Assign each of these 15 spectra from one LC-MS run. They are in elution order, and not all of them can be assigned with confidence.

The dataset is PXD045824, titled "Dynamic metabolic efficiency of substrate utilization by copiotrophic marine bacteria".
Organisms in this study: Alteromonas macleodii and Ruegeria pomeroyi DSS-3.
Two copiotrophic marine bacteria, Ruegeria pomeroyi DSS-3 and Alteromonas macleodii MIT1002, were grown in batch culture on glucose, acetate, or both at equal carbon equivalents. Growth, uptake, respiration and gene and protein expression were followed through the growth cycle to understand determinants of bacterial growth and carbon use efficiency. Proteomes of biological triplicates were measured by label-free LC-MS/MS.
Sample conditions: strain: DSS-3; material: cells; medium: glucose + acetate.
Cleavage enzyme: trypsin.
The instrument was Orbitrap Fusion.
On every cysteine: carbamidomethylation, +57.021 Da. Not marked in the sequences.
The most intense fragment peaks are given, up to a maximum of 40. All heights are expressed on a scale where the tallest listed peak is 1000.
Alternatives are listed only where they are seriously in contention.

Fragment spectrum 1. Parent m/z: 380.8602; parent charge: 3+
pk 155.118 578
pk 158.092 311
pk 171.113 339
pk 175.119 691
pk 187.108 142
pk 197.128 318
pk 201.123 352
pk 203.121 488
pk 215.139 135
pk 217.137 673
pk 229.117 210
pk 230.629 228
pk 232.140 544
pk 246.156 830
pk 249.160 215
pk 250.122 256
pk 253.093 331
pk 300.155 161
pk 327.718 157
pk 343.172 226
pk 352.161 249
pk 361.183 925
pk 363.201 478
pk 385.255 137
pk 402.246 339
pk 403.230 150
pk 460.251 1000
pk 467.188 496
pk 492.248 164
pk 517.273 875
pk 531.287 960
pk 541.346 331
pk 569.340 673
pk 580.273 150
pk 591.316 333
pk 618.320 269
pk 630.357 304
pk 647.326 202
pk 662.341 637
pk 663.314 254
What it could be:
#1 DVHDLTVEGR, secure
Cleavages seen: 7 of 9 | Order not shown by the fragments: D1-H3
Peak labels: 175.119 = y1; 232.140 = y2; 361.183 = y3; 460.251 = y4; 230.629 = y4++; 352.161 = b3; 467.188 = b4; 580.273 = b5; 158.092 = y1-NH3; 343.172 = y3-H2O; 663.314 = b6-H2O; 187.108 = a2

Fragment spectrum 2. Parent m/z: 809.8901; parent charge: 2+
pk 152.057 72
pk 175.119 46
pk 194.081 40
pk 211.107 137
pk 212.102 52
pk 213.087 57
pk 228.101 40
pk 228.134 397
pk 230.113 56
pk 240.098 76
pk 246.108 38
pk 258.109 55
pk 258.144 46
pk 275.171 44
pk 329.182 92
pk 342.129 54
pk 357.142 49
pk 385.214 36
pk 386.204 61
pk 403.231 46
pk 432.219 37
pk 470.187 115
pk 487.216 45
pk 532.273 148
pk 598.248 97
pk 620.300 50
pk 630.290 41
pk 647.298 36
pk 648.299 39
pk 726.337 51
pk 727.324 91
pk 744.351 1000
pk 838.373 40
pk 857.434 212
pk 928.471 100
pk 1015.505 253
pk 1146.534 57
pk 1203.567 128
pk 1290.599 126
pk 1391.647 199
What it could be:
#1 VQTSGMSALPDEQQK, secure
Cleavages seen: 11 of 14 | Order not shown by the fragments: V1-Q2, G5-M6, Q14-K15
Peak labels: 275.171 = y2; 403.231 = y3; 532.273 = y4; 647.298 = y5; 744.351 = y6; 857.434 = y7; 928.471 = y8; 1015.505 = y9; 1203.567 = y11; 1290.599 = y12; 1391.647 = y13; 228.134 = b2; 329.182 = b3; 258.144 = y2-NH3; 386.204 = y3-NH3; 726.337 = y6-H2O; 727.324 = y6-NH3; 211.107 = b2-NH3; 212.102 = int. QT-H2O; 213.087 = int. PD; 230.113 = int. QT; 240.098 = int. EQ-H2O; 246.108 = int. TSG; 258.109 = int. EQ; 342.129 = int. PDE; 470.187 = int. PDEQ; 598.248 = int. PDEQQ

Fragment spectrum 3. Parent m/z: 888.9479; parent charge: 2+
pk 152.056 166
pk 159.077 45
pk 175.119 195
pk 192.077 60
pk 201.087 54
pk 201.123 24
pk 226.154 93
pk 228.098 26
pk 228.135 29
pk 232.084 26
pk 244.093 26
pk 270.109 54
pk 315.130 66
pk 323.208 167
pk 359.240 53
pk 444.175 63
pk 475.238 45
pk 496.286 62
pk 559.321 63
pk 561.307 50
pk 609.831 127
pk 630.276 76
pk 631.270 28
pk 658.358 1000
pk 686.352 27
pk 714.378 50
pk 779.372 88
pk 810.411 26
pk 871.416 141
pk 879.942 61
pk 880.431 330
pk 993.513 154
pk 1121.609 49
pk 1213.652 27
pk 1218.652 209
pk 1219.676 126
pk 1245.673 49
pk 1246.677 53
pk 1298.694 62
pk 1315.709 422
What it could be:
#1 ASSSEPPKITGFQASNR, secure
Cleavages seen: 8 of 16 | Order not shown by the fragments: A1-S2, S3-E5, G11-N16
Peak labels: 175.119 = y1; 779.372 = y7; 880.431 = y8; 993.513 = y9; 1121.609 = y10; 561.307 = y10++; 1218.652 = y11; 609.831 = y11++; 1315.709 = y12; 658.358 = y12++; 159.077 = b2; 1298.694 = y12-NH3; 714.378 = y13-NH3++; 228.098 = b3-H2O; 315.130 = b4-H2O; 444.175 = b5-H2O; 879.942 = prec-H2O++; 226.154 = int. PK; 323.208 = int. PPK

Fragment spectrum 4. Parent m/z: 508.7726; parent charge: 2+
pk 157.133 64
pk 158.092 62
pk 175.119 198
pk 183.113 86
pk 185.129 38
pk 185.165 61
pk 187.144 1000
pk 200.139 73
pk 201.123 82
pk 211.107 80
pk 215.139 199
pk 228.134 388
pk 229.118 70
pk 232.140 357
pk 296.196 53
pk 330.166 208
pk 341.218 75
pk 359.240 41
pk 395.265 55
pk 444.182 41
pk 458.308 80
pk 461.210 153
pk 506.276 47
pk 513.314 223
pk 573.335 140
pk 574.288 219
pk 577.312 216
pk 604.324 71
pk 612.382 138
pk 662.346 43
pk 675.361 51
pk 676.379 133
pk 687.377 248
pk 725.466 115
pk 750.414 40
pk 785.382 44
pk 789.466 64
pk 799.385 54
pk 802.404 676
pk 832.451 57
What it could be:
#1 TLDLLNDGR, secure
Cleavages seen: 6 of 8 | Order not shown by the fragments: T1-L2, N6-D7
Peak labels: 175.119 = y1; 232.140 = y2; 461.210 = y4; 574.288 = y5; 687.377 = y6; 802.404 = y7; 215.139 = b2; 330.166 = b3; 158.092 = y1-NH3; 444.182 = y4-NH3; 785.382 = y7-NH3; 187.144 = a2; 201.123 = int. LD-CO; 229.118 = int. LD
Apparently also in the isolation window: LNLVAAM(+15.99)IR/2 at m/z 508.80, with 228.134 = b2; 341.218 = b3; 506.276 = y4; 577.312 = y5; 676.379 = y6; 789.466 = y7

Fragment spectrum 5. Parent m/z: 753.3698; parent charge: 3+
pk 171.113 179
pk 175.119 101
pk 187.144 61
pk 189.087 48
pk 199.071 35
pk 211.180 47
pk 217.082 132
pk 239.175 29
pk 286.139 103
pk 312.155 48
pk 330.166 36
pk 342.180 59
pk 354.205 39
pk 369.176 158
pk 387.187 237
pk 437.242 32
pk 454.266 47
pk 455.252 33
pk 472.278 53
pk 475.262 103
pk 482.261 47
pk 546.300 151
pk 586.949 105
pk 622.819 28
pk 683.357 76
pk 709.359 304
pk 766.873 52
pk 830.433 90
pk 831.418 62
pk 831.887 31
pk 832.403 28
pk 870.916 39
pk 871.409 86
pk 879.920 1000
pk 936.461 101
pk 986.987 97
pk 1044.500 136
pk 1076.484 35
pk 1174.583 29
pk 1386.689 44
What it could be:
#1 GLDTLPEDSRNMVFHAGTAAR, secure
Cleavages seen: 12 of 20 | Order not shown by the fragments: G1-L2, P6-E7, S9-R10, N11-V13, G17-A20
Peak labels: 175.119 = y1; 475.262 = y5; 546.300 = y6; 683.357 = y7; 342.180 = y7++; 830.433 = y8; 1174.583 = y11; 709.359 = y13++; 766.873 = y14++; 879.920 = y16++; 936.461 = y17++; 986.987 = y18++; 1044.500 = y19++; 171.113 = b2; 286.139 = b3; 387.187 = b4; 870.916 = y16-H2O++; 871.409 = y16-NH3++; 369.176 = b4-H2O; 482.261 = b5-H2O; 189.087 = int. DT-CO; 199.071 = int. DT-H2O; 217.082 = int. DT; 312.155 = int. LDT-H2O; 330.166 = int. LDT

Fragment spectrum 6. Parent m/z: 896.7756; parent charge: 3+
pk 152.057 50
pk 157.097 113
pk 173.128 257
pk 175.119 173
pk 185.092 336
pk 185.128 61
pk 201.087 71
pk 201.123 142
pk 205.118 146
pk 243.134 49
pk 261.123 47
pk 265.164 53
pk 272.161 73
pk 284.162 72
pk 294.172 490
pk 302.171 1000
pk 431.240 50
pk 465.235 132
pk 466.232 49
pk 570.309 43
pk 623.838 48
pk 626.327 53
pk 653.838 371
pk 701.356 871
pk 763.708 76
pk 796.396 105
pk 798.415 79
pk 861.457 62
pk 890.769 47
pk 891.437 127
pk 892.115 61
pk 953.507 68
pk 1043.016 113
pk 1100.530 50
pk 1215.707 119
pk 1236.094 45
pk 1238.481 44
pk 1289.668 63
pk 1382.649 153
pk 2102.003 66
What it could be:
#1 SIAEADPERQGLDMNFVLDRGQAR, probable
Cleavages seen: 7 of 23 | Order not shown by the fragments: S1-I2, E4-Q10, G11-D13, M14-D19, G21-A23
Peak labels: 175.119 = y1; 431.240 = y4; 294.172 = y5++; 653.838 = y11++; 796.396 = y14++; 201.123 = b2; 272.161 = b3; 1382.649 = b13; 2102.003 = b19; 570.309 = y5-NH3; 798.415 = y7-NH3; 1043.016 = y18-NH3++; 1100.530 = y19-NH3++; 1236.094 = y22-NH3++; 173.128 = a2; 890.769 = prec-H2O+++

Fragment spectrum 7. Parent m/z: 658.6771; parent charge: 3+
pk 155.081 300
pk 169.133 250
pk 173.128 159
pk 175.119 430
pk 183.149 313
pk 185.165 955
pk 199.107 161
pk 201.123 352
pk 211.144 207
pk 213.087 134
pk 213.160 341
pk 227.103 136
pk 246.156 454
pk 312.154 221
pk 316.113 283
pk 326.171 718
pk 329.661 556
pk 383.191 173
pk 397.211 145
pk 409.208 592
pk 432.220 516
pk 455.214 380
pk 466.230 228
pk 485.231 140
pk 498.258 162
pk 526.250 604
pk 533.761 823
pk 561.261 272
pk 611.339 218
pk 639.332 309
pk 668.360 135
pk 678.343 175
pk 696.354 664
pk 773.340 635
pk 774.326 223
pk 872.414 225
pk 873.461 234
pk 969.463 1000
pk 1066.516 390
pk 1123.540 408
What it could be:
#1 LVPLDEALGPPVDPEGEAR, secure
Cleavages seen: 11 of 18 | Order not shown by the fragments: L1-V2, P3-L8, G16-E17
Peak labels: 175.119 = y1; 246.156 = y2; 432.220 = y4; 561.261 = y5; 329.661 = y6++; 773.340 = y7; 872.414 = y8; 969.463 = y9; 485.231 = y9++; 1066.516 = y10; 533.761 = y10++; 1123.540 = y11; 213.160 = b2; 185.165 = a2; 155.081 = int. GP; 183.149 = int. PL-CO; 199.107 = int. PE-CO; 211.144 = int. PL; 213.087 = int. DP; 227.103 = int. PE; 312.154 = int. PVD; 316.113 = int. DEA; 326.171 = int. PLD; 409.208 = int. PPVD; 455.214 = int. PLDE; 526.250 = int. PLDEA; 639.332 = int. PLDEAL

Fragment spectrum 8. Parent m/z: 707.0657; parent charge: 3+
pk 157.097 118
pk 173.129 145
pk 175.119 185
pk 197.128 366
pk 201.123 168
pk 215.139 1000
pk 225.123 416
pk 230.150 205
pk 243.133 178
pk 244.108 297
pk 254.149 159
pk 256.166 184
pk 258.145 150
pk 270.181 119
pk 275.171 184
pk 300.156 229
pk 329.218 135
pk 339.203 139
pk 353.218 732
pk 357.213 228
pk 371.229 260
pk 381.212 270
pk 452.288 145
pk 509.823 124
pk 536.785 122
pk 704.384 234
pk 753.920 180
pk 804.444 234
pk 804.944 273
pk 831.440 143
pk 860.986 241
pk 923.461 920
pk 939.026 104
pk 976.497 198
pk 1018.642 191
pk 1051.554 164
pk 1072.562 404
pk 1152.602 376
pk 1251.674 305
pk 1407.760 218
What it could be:
#1 ELGVLTVGVVTKPFQFEGAK, secure
Cleavages seen: 11 of 19 | Order not shown by the fragments: E1-L2, G8-V9, P13-E17, G18-K20
Peak labels: 275.171 = y3; 923.461 = y8; 1051.554 = y9; 1152.602 = y10; 1251.674 = y11; 1407.760 = y13; 704.384 = y13++; 753.920 = y14++; 804.444 = y15++; 860.986 = y16++; 939.026 = y18++; 243.133 = b2; 300.156 = b3; 201.123 = y2-NH3; 258.145 = y3-NH3; 225.123 = b2-H2O; 381.212 = b4-H2O; 215.139 = a2; 157.097 = int. GV; 230.150 = int. TK; 256.166 = int. VGV; 270.181 = int. LGV; 329.218 = int. VTK; 357.213 = int. TVGV; 371.229 = int. GVLT; 804.944 = y15++ iso1

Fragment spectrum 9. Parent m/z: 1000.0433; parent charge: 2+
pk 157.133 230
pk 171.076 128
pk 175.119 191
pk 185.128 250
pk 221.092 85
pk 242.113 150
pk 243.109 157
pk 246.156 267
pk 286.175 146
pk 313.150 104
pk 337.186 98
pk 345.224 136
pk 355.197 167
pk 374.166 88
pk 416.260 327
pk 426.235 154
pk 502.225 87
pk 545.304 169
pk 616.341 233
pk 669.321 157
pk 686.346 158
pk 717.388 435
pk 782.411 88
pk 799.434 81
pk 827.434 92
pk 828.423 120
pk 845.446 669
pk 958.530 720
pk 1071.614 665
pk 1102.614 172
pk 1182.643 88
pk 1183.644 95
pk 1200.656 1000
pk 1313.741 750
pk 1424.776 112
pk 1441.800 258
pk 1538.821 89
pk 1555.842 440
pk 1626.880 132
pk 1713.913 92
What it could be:
#1 AITSANQLELLQTAEAVAR, secure
Cleavages seen: 17 of 18 | Order not shown by the fragments: A1-I2
Peak labels: 175.119 = y1; 246.156 = y2; 345.224 = y3; 416.260 = y4; 545.304 = y5; 616.341 = y6; 717.388 = y7; 845.446 = y8; 958.530 = y9; 1071.614 = y10; 1200.656 = y11; 1313.741 = y12; 1441.800 = y13; 1555.842 = y14; 1626.880 = y15; 1713.913 = y16; 185.128 = b2; 286.175 = b3; 686.346 = b7; 799.434 = b8; 827.434 = y8-H2O; 828.423 = y8-NH3; 1182.643 = y11-H2O; 1424.776 = y13-NH3; 1538.821 = y14-NH3; 355.197 = b4-H2O; 426.235 = b5-H2O; 669.321 = b7-NH3; 157.133 = a2; 243.109 = int. NQ; 374.166 = int. TSAN; 1183.644 = y11-H2O iso1

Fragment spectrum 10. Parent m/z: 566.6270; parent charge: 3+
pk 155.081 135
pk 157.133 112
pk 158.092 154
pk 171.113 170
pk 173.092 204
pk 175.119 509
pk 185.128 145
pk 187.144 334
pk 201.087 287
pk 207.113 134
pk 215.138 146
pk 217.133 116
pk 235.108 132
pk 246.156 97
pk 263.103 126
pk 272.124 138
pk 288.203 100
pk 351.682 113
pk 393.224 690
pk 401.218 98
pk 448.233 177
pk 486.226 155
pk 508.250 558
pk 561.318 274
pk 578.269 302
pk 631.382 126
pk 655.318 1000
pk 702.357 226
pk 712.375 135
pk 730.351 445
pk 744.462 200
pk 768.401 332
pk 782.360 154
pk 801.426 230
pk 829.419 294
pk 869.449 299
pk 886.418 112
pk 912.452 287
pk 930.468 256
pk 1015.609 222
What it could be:
#1 AEERPFVTLFDFAR, secure
Cleavages seen: 10 of 13 | Order not shown by the fragments: A1-E2, E3-R4, P5-F6
Peak labels: 175.119 = y1; 246.156 = y2; 393.224 = y3; 508.250 = y4; 655.318 = y5; 768.401 = y6; 869.449 = y7; 201.087 = b2; 486.226 = b4; 730.351 = b6; 829.419 = b7; 930.468 = b8; 158.092 = y1-NH3; 235.108 = b4-NH3++; 912.452 = b8-H2O; 173.092 = a2; 702.357 = a6; 801.426 = a7; 187.144 = int. TL-CO; 215.138 = int. TL; 263.103 = int. FD

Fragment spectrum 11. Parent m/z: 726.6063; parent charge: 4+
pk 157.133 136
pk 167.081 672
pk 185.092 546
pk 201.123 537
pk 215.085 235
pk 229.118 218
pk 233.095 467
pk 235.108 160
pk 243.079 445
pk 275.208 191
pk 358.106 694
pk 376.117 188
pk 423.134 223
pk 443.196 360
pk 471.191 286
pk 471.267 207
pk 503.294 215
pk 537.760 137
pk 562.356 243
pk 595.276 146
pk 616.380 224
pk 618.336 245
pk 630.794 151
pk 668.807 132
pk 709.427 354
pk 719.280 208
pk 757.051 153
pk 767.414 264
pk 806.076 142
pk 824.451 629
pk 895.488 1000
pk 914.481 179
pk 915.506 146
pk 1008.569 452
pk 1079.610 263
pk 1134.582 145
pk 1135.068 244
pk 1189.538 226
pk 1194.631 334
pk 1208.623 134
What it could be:
#1 EMDLFSNLRPAQCFDALADFSSLKK, probable
Cleavages seen: 10 of 24 | Order not shown by the fragments: E1-D3, L4-F5, S6-F14, S21-L23
Peak labels: 275.208 = y2; 562.356 = y5; 709.427 = y6; 824.451 = y7; 895.488 = y8; 1008.569 = y9; 1079.610 = y10; 1194.631 = y11; 1134.582 = y20++; 376.117 = b3; 243.079 = b2-H2O; 358.106 = b3-H2O; 471.191 = b4-H2O; 233.095 = a2; 201.123 = int. SL; 229.118 = int. DL; 235.108 = int. FS; 423.134 = int. CFD; 471.267 = int. SNLR; 719.280 = int. PAQCFD

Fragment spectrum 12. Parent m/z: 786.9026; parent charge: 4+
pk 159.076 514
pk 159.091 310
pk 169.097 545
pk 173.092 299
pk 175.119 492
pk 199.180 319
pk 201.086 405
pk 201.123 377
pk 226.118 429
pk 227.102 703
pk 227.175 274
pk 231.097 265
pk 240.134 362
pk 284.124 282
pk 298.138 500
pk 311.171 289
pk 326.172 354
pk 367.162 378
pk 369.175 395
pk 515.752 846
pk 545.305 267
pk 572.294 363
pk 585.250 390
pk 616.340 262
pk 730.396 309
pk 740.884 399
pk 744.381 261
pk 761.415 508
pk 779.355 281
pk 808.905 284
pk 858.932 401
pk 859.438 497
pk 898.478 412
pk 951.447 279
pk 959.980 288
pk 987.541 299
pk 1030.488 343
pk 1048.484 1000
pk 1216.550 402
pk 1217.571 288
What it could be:
#1 DAPQALRDYADLVTEMTVEKHPFEAGIK, uncertain
Peak labels: 761.415 = y7; 898.478 = y8; 858.932 = y15++; 284.124 = b3; 1030.488 = b9; 515.752 = b9++; 1216.550 = b11; 744.381 = y7-NH3; 159.076 = a2; 859.438 = y15++ iso1

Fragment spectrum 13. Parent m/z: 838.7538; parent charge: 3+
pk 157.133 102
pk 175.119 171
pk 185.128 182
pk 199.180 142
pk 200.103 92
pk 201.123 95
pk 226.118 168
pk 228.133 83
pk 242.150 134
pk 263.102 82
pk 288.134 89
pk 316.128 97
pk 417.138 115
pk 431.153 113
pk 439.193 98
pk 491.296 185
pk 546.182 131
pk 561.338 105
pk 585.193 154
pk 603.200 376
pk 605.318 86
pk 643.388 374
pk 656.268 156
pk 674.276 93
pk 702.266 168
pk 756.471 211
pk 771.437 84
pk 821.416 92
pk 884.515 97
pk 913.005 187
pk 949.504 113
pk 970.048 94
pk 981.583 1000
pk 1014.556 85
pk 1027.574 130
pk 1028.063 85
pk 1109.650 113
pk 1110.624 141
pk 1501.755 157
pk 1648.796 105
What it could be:
#1 (-17.03)-QGFDDGVFDLAGSLQPQLGGGILAR, probable
Cleavages seen: 11 of 24 | Order not shown by the fragments: Q1-F3, F8-L14, G19-A24
Peak labels: 175.119 = y1; 643.388 = y7; 756.471 = y8; 884.515 = y9; 981.583 = y10; 491.296 = y10++; 1109.650 = y11; 316.128 = b3; 431.153 = b4; 546.182 = b5; 603.200 = b6; 702.266 = b7; 585.193 = b6-H2O; 288.134 = a3; 674.276 = a7; 157.133 = int. LA-CO; 185.128 = int. LA; 201.123 = int. SL; 226.118 = int. QP; 228.133 = int. LGG; 242.150 = int. LQ; 263.102 = int. FD

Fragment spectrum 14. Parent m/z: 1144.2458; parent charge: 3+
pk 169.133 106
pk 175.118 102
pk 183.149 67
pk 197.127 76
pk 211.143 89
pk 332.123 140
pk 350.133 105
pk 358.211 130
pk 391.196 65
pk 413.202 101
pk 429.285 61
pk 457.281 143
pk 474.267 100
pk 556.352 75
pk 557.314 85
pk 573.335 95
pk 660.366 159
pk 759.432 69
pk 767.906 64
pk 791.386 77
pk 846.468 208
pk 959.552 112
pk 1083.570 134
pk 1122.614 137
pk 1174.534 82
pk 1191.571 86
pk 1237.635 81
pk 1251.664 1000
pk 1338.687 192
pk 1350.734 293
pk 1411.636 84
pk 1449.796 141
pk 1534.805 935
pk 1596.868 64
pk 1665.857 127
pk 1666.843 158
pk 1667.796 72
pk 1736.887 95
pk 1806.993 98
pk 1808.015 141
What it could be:
#1 ATSTFGNENGLVYGLGLAMPVTDYLSVSGEVLR, probable
Cleavages seen: 14 of 32 | Order not shown by the fragments: A1-V12, Y13-G14, L15-L17, P20-V21, G29-L32
Peak labels: 175.118 = y1; 573.335 = y5; 660.366 = y6; 759.432 = y7; 846.468 = y8; 959.552 = y9; 1122.614 = y10; 1237.635 = y11; 1338.687 = y12; 1534.805 = y14; 767.906 = y14++; 1665.857 = y15; 1736.887 = y16; 1191.571 = b12; 1411.636 = b14; 1174.534 = b12-NH3; 169.133 = int. PV-CO; 197.127 = int. PV; 391.196 = int. YGLG; 413.202 = int. PVTD
Apparently also in the isolation window: DSFMPLFVVPAPGQVLDDALR/2 at m/z 1144.09, with 350.133 = b3; 474.267 = y4; 1083.570 = y10; 1251.664 = y12; 1350.734 = y13; 1449.796 = y14; 1596.868 = y15

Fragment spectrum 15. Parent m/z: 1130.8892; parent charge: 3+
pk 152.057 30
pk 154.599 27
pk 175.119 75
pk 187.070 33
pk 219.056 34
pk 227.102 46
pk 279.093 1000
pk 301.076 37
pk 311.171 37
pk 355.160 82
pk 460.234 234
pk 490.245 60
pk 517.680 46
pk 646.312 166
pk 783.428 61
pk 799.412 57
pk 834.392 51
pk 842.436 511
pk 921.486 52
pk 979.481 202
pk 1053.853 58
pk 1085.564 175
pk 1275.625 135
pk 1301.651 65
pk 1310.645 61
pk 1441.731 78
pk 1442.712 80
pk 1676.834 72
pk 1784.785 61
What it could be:
#1 MTPEQWHQVIDTNLTGVFNTVHPVWPGMR, uncertain
Peak labels: 175.119 = y1; 460.234 = y4; 646.312 = y5; 842.436 = y7; 979.481 = y8; 490.245 = y8++; 1275.625 = y11-H2O; 355.160 = int. PEQ